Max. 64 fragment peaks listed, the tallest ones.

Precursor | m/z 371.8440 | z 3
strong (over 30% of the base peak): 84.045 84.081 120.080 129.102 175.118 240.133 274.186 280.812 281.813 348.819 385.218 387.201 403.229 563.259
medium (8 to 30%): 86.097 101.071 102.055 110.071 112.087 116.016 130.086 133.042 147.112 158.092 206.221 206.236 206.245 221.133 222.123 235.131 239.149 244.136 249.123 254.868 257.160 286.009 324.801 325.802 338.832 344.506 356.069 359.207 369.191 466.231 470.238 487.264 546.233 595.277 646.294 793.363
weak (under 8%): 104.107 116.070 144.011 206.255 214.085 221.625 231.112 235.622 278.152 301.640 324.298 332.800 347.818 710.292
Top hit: QKFM[Oxidation]C[Carbamidomethyl]EVR (confidence 99%)
Chemical formula: C46H76N14O14S2
Theoretical neutral mass: 1112.5107 Da
Backbone bonds with an ion: 6 of 7
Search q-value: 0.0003
Protein: ATP-dependent RNA helicase A (Dhx9, O70133)
Residues: 32-39
Organism: Mus musculus
Measured neutral mass: 1112.510 Da
Fragment matches: {"175.118": "y1", "274.186": "y2", "403.229": "y3", "563.259": "y4", "710.292": "y5", "257.160": "b2", "158.092": "y1-NH3", "385.218": "y3-H2O", "546.233": "y4-NH3", "646.294": "y5-CH4SO", "793.363": "y6-CH4SO", "239.149": "b2-H2O", "240.133": "b2-NH3", "120.080": "b2-H2O 2+", "387.201": "b3-NH3", "487.264": "b4-CH4SO", "101.071": "a1", "84.045": "imm. E-H2O", "84.081": "imm. K-NH3", "102.055": "imm. E", "112.087": "imm. R-NH3", "133.042": "imm. C(cam)"}

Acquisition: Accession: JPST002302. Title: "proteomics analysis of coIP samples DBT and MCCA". The sample derives from Mus musculus. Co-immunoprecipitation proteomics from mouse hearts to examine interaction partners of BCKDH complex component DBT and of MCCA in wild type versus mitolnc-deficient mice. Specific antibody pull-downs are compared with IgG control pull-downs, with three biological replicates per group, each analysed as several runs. Experimental condition: treatment: anti-DBT antibody pull-down. Cleaved with trypsin. Instrument: Q Exactive, HCD.